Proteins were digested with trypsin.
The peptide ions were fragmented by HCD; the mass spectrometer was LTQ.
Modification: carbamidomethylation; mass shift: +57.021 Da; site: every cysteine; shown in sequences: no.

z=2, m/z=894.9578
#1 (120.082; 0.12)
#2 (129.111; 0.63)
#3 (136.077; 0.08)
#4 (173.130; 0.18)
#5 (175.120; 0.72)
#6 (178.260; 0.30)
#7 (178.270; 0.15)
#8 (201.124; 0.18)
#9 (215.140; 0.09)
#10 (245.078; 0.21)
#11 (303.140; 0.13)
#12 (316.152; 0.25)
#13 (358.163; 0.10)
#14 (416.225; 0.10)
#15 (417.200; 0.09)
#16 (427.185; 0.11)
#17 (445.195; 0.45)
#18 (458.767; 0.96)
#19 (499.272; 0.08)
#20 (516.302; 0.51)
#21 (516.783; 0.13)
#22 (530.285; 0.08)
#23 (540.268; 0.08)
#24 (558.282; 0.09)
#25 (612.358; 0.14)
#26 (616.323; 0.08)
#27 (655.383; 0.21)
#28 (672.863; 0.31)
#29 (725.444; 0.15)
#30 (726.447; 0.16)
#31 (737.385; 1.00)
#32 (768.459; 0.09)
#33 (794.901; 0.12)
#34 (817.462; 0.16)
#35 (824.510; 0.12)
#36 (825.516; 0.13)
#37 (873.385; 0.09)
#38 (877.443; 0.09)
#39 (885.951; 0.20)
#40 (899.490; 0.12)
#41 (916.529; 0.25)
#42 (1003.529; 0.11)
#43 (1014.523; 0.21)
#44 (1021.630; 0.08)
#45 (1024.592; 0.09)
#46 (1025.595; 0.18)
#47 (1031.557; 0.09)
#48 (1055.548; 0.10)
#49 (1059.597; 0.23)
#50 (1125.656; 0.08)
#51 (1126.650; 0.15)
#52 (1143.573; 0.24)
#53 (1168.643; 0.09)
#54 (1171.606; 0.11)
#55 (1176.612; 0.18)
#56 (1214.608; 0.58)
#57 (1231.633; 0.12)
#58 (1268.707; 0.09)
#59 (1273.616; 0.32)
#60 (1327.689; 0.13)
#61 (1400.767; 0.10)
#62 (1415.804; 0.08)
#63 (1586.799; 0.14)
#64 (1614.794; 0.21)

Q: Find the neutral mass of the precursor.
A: 1787.901 Da, which is the difference m/z − 1.00728 multiplied by 2.

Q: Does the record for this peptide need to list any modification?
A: No modification to report.

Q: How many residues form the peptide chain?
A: 15 residues in total.

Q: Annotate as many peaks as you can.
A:
y1 +R	175.120
y4 +PML	516.302
y7 +MLR	916.529
y7^2+	458.767
y8 +D	1031.557
y10 +AE	1231.633
y10^2+	616.323
y11^2+ +I	672.863
y12^2+ +E	737.385
y13^2+ +D	794.901
b2 +SL	201.124
b3 +D	316.152
b4 +E	445.195
b5 +I	558.282
b8 +AED	873.385
b11 +MLR	1273.616
b14 +PML	1614.794
y4-NH3	499.272
y6-NH3	768.459
y8-NH3	1014.523
y9-NH3	1143.573
y10-NH3	1214.608
y11-NH3	1327.689
b4-H2O	427.185
b5-H2O	540.268
a2	173.130
a4	417.200
a5	530.285
a14	1586.799
prec-H2O^2+	885.951
internal DE	245.078
internal LDE	358.163

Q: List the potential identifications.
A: SLDEIAEDMLRPMLR (0.99)

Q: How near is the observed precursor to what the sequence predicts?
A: Calculated m/z 894.9528 implies an error of +5.6 ppm.

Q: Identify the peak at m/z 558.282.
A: mz=558.282; ion=b5; description=the first 5 residues (SLDEI), charge 1+

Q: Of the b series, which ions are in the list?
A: b2, b3, b4, b5, b8, b11 and b14.